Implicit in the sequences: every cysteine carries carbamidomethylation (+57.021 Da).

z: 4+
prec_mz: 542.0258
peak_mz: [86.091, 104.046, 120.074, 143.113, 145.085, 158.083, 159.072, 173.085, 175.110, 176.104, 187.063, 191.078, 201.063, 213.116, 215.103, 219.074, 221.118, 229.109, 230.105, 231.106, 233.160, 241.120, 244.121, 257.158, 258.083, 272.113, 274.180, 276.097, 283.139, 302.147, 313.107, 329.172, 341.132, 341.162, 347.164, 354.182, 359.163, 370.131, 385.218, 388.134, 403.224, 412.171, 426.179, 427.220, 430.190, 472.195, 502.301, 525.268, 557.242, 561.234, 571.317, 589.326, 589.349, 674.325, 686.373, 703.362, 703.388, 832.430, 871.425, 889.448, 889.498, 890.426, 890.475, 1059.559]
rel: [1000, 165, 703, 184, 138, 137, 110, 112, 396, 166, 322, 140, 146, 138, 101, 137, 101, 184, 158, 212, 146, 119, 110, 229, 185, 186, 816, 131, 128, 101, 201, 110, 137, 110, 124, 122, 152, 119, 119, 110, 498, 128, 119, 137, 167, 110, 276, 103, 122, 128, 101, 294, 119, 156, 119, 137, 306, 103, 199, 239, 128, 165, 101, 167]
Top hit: MSGVDAIIFTAGIGENSVEVR
Est. probability: 0.99
Monoisotopic mass: 2164.0834 Da; Mass error: -4.3 ppm; Matched intensity: 23%; Bond coverage: 10 of 20; Protein's organism: Bacillus subtilis; Measured neutral mass: 2164.074 Da; Order not shown by the fragments: M1-G3, V4-A6, I8-A11, G12-I13, E19-R21
Assignments:
m/z 403.224: y3
m/z 589.326: y5
m/z 502.301: y4
m/z 889.448: y8
m/z 257.158: y2-NH3
m/z 871.425: y8-H2O
m/z 1059.559: y10
m/z 674.325: b7
m/z 703.362: y6
m/z 276.097: b3
m/z 561.234: b6
m/z 385.218: y3-H2O
m/z 472.195: b5-H2O
m/z 832.430: y7
m/z 571.317: y5-H2O

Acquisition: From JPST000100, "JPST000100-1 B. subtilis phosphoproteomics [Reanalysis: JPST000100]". Sampled organism(s): Bacillus subtilis. The protein sample was treated with trypsin for digestion. Instrument | TripleTOF 5600.